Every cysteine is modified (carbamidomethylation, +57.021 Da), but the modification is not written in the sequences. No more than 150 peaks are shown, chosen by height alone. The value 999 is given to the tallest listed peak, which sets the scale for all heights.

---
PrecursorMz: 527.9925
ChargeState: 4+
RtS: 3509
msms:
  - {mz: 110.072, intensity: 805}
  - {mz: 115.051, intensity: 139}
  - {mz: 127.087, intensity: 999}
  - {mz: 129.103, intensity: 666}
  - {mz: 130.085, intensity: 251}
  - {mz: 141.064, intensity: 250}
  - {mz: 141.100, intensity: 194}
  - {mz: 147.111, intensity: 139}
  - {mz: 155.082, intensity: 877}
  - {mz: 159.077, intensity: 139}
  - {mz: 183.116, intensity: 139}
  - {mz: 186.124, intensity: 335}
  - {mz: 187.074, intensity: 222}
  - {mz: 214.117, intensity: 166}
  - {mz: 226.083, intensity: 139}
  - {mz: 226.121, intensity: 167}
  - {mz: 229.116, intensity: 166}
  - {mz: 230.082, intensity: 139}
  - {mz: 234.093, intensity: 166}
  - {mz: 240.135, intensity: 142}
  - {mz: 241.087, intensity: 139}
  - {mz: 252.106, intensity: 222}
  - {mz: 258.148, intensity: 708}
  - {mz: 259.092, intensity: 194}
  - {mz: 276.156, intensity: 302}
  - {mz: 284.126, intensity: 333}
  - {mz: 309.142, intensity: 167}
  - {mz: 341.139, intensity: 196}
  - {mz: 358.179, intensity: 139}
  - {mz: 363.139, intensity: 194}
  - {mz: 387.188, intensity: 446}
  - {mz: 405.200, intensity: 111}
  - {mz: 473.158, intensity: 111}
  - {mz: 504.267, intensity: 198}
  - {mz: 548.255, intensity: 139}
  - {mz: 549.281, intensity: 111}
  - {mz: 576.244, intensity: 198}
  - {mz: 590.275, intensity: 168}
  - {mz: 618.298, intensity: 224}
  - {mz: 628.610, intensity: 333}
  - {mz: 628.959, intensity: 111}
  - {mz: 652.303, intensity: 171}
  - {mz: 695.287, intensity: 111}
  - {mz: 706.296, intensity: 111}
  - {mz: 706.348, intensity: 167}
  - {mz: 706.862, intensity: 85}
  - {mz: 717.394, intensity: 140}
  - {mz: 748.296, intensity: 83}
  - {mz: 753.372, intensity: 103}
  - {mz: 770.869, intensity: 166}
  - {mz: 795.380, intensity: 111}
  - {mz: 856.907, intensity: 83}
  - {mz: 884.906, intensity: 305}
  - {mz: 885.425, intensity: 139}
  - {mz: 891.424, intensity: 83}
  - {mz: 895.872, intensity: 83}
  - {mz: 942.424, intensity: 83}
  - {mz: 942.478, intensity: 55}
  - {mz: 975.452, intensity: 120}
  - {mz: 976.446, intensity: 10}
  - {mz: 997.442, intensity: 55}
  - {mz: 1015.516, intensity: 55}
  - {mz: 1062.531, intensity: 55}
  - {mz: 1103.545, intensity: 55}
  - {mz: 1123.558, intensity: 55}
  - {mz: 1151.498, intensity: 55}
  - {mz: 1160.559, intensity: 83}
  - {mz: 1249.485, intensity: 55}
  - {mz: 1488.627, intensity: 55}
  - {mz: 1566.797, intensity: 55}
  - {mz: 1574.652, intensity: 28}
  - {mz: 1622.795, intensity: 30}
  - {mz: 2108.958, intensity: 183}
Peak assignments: [(110.072, "imm H"), (115.051, "internal GG"), (127.087, "a2"), (129.103, "y1-18"), (130.085, "y1-17"), (147.111, "y1"), (155.082, "b2"), (159.077, "internal AD-28"), (186.124, "internal GK"), (187.074, "internal AD"), (214.117, "internal VN"), (226.121, "b3"), (229.116, "internal EV"), (258.148, "y2-18"), (259.092, "internal EE"), (276.156, "y2"), (284.126, "internal PAD"), (387.188, "y3-18"), (405.200, "y3"), (504.267, "y4"), (590.275, "y17^3"), (618.298, "y5"), (628.610, "y18^3"), (652.303, "y19^3"), (706.348, "y13^2"), (770.869, "y14^2"), (884.906, "y17^2"), (942.424, "y18^2"), (975.452, "y8"), (1103.545, "y9"), (1160.559, "y10"), (2108.958, "prec")]
Shortlist:
  GPADGGNEGGHGKEEVNVEEK - 99%
Modified residues: none; Calculated monoisotopic mass: 2107.9407 Da; Error: +0.1 ppm; Cleavages seen: 13 of 20; Neutral mass: 2107.941 Da; Stretches of unproven order: G1-P2, G5-N7, G9-H11, E14-V16

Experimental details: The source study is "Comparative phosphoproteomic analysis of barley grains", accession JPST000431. The peptides result from digestion with trypsin. Spectrometer: TripleTOF 5600.